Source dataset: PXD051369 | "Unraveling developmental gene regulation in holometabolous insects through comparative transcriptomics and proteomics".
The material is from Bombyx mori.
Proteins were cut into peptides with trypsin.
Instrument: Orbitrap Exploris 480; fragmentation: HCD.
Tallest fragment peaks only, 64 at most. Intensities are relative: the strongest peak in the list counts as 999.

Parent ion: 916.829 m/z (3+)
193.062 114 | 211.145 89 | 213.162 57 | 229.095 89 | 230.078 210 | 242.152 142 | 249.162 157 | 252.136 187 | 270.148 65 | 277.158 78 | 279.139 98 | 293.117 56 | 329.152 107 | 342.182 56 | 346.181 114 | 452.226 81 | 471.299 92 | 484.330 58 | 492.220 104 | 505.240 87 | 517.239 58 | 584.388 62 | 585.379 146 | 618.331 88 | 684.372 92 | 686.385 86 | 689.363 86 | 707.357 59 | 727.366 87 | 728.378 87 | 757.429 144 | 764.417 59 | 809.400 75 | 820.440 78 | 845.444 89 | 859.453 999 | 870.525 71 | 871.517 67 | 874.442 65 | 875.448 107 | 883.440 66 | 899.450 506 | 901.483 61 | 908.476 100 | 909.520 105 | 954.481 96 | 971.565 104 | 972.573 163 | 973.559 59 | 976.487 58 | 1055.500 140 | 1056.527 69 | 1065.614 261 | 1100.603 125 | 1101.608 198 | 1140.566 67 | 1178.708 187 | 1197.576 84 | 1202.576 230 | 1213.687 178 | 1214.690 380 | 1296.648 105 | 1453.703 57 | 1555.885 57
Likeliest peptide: DNVPFHVVM[+15.9949]FPATVLGVNEGHLLVK
Assignment confidence: 0.90
Mods: oxidation on M9; Observed mass: 2747.465 Da; Order not shown by the fragments: D1-N2, P4-V7, P11-V14, G16-V17, N18-K25
Peaks accounted for:
b2: 230.078
b3: 329.152
b13-H2O^2+: 727.366
b7: 809.400
b8: 908.476
y8: 909.520
b9: 1055.500
y10: 1065.614
y11: 1178.708
b10: 1202.576
b13-H2O: 1453.703
Likely interfering peptide: IYNNILETIGDTPLVR/2 at m/z 916.01, with b2 277.158, y4 484.330, y5 585.379, b5 618.331, y7 757.429, y9 971.565, y10 1100.603, y11 1213.687